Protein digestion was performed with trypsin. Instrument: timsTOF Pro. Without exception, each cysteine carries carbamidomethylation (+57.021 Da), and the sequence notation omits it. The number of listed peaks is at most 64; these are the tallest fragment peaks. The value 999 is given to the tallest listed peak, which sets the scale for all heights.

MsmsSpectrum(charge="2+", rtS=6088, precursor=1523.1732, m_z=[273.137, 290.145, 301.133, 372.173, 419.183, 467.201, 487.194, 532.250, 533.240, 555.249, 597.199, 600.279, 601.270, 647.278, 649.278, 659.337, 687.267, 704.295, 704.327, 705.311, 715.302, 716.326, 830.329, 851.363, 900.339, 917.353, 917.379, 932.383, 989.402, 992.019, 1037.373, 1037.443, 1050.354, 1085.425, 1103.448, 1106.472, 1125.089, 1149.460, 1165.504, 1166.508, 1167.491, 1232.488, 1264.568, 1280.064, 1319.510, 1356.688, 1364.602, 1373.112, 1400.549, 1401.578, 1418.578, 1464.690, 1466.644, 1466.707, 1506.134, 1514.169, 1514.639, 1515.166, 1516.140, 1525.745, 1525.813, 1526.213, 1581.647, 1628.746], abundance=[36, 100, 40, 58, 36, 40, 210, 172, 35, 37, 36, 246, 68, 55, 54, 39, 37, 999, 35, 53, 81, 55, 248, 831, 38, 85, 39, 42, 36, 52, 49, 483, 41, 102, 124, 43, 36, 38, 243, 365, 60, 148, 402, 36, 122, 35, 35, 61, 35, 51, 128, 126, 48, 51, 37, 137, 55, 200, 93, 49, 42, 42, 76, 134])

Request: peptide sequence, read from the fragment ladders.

A precursor at m/z 1523.1732 with charge 2+ means a neutral mass of 3044.332 Da.

y series, read from the C-terminus, starting from water plus a proton (19.018):
y2 290.145: +271.127 = a gap, perhaps D + R
y4 532.250: +242.105 = a gap, perhaps N + Q
y5 647.278: +115.028 = D
y6 704.295: +57.017 = G
y7 851.363: +147.068 = F
y8 1037.443: +186.080 = W
y9 1165.504: +128.061 = Q
y10 1264.568: +99.064 = V
y12 1464.690: +200.122 = a gap, perhaps L/I + S, or T + V
Subtracting the last y ion from MH+: 1580.65 = a gap of unknown composition

b series (read from the N-terminus; start 1.007, a proton):
b2 301.133: +300.126 = a gap, perhaps H + Y, or N + W
b3 372.173: +71.040 = A
b4 487.194: +115.021 = D
b5 600.279: +113.085 = L/I
b6 715.302: +115.023 = D
b7 830.329: +115.027 = D
b8 917.353: +87.024 = S
b9 1103.448: +186.095 = W
b10 1232.488: +129.040 = E
b11 1319.510: +87.022 = S
b12 1418.578: +99.068 = V
b13 1581.647: +163.069 = Y

Reading, N- to C-terminus: <gap 300.126>ADLDDSWESVY<gap 200.122>VQWFGD<gap 242.105><gap 271.127> (unresolved stretches are given as masses). Any L could be I.

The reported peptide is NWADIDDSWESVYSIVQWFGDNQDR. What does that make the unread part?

Gap 300.126 -> NW (300.122)
Gap 200.122 -> SI (200.116)
Gap 242.105 -> NQ (242.102)
Gap 271.127 -> DR (271.128)
The peptide's calculated mass is 3044.321 Da.

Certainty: confident, 99%
Identified fragments: y2 (290.15), y4 (532.25), y5 (647.28), y6 (704.30), y7 (851.36), y8 (1037.44), y9 (1165.50), y10 (1264.57), y12 (1464.69), y21^2 (1280.06), y23^2 (1373.11), b2 (301.13), b3 (372.17), b4 (487.19), b5 (600.28), b6 (715.30), b7 (830.33), b8 (917.35), b9 (1103.45), b10 (1232.49), b11 (1319.51), b12 (1418.58), b13 (1581.65), y6-17 (687.27), y23-17^2 (1364.60), b8-17 (900.34), b9-18 (1085.43), b12-18 (1400.55), b12-17 (1401.58), a2 (273.14), precursor-18^2 (1514.17), precursor-17^2 (1514.64)